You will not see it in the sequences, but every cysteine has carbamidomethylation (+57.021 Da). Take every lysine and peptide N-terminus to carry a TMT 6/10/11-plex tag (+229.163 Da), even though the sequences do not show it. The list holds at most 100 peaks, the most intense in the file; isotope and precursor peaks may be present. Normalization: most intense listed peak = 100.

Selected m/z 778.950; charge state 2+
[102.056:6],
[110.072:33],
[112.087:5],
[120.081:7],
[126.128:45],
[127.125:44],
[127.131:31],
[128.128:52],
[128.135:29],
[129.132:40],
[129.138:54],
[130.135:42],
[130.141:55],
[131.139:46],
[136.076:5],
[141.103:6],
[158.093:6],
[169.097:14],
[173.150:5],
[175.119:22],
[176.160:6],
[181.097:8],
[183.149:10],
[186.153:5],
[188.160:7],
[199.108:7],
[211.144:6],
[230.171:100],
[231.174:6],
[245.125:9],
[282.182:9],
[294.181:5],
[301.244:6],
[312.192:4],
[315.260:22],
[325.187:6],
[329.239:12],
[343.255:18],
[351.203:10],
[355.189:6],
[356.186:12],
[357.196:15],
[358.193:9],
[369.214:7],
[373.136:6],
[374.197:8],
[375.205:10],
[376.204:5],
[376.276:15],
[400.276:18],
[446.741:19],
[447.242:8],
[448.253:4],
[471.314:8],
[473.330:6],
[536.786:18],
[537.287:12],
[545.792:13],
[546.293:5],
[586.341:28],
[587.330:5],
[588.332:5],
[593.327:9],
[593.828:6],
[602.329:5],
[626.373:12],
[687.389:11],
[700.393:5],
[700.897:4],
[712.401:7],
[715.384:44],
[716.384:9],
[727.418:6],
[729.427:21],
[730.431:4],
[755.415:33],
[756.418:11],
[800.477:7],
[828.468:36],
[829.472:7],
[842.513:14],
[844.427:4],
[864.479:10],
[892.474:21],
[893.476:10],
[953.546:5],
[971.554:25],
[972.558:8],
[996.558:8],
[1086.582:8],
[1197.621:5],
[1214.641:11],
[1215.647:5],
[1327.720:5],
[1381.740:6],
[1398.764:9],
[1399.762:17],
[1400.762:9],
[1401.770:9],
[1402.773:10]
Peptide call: IQDEIPALSVSR (99%)
Modified residues: only the fixed ones
Theoretical neutral mass: 1555.8773 Da
Share of listed intensity explained: 63%
Cleavages seen: 8 of 11
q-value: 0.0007
From protein: 26S proteasome regulatory subunit 6B (Psmc4, P54775)
Measured neutral mass: 1555.885 Da
Residues the ladder does not order: P6-A7, S9-S11
Ion assignments:
ion	m/z
immonium E	102.06
immonium R-NH3	112.09
reporter ion	126.13
reporter ion	127.13
reporter ion	127.13
reporter ion	128.13
reporter ion	128.14
reporter ion	129.13
reporter ion	129.14
reporter ion	130.14
reporter ion	130.14
reporter ion	131.14
y1-NH3	158.09
y1	175.12
intact tag	230.17
intact tag isotope	231.17
y2-NH3	245.13
int(IPA)	282.18
a1	315.26
b1	343.26
int(PALS)	369.21
int(QDE)	373.14
y4	448.25
b2	471.31
b3	586.34
a4	687.39
y7-NH3	712.40
b4	715.38
b4 isotope	716.38
y7	729.43
y7 isotope	730.43
a5	800.48
b5	828.47
b5 isotope	829.47
y8	842.51
y9-H2O	953.55
y9	971.55
y9 isotope	972.56
b7	996.56
y10	1086.58
y11-NH3	1197.62
y11	1214.64
y11 isotope	1215.65

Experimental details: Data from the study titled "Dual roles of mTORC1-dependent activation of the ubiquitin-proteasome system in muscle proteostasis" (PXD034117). Organism(s): Mus musculus. Experimental condition: material: skeletal muscle. Proteolysis was carried out with trypsin. Run on Q Exactive HF.